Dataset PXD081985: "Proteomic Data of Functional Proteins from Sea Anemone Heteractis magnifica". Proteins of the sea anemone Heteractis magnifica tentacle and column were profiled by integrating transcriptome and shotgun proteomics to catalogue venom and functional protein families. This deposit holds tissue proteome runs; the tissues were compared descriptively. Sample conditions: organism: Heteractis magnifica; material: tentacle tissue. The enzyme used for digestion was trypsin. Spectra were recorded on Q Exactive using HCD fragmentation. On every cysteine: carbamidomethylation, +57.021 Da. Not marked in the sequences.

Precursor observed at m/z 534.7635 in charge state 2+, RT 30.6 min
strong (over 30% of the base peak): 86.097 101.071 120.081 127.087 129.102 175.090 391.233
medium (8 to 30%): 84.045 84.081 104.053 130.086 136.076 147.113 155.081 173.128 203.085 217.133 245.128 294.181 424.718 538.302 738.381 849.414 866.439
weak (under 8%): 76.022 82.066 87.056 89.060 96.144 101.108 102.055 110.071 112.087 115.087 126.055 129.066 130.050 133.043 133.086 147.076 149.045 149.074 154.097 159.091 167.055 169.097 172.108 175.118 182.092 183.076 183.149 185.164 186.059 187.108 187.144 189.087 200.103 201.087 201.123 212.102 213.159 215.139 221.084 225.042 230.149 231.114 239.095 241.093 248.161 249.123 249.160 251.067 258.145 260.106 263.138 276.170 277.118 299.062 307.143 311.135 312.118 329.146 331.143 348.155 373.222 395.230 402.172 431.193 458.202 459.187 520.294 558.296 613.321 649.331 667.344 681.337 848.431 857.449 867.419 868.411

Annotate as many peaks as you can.
mz,ion
147.113,y_1
294.181,y_2
391.233,y_3
538.302,y_4
667.344,y_5
738.381,y_6
866.439,y_7
203.085,b_2
331.143,b_3
129.102,y_1-H2O
130.086,y_1-NH3
276.170,y_2-H2O
373.222,y_3-H2O
520.294,y_4-H2O
649.331,y_5-H2O
848.431,y_7-H2O
849.414,y_7-NH3
424.718,y_7-H2O^2
175.090,a_2
311.135,internal QAE-H2O
329.146,internal QAE
348.155,internal AEF
84.045,imm E-H2O
84.081,imm K-NH3
101.071,imm Q
101.108,imm K
102.055,imm E
104.053,imm M
120.081,imm F

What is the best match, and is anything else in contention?
AMQAEFPFK (prob. 99%)

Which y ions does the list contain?
y1, y2, y3, y4, y5, y6 and y7.

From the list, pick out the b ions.
b2 and b3.